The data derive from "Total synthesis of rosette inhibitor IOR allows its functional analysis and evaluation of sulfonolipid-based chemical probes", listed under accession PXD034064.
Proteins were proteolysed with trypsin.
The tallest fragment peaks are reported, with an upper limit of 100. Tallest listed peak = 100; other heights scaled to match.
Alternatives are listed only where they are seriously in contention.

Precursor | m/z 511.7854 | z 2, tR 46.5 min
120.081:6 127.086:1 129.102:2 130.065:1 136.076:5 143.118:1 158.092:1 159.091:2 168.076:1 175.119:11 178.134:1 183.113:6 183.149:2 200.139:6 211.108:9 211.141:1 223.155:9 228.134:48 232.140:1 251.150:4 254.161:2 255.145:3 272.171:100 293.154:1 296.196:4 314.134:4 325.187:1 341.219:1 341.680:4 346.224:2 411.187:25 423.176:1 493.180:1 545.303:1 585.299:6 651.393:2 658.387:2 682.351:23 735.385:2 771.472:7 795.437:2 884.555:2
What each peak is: y2 272.171, b2 228.134, int PPTD 411.187, y6 682.351, y1 175.119, b2-NH3 211.108, a2 200.139, y5 585.299, int PTD 314.134, y6++ 341.680, y2-NH3 255.145, y2-H2O 254.161, y7 795.437, b3 341.219, y1-NH3 158.092, y5++ 293.154, int NIP 325.187
ID: LNIPPTDPR (0.99)
Chemical formula: C45H75N13O14
Calculated monoisotopic mass: 1021.5556 Da
Explained intensity: 78%
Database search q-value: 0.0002
Species: Salpingoeca rosetta
Precursor neutral mass: 1021.556 Da
Stretches of unproven order: L1-N2, P5-D7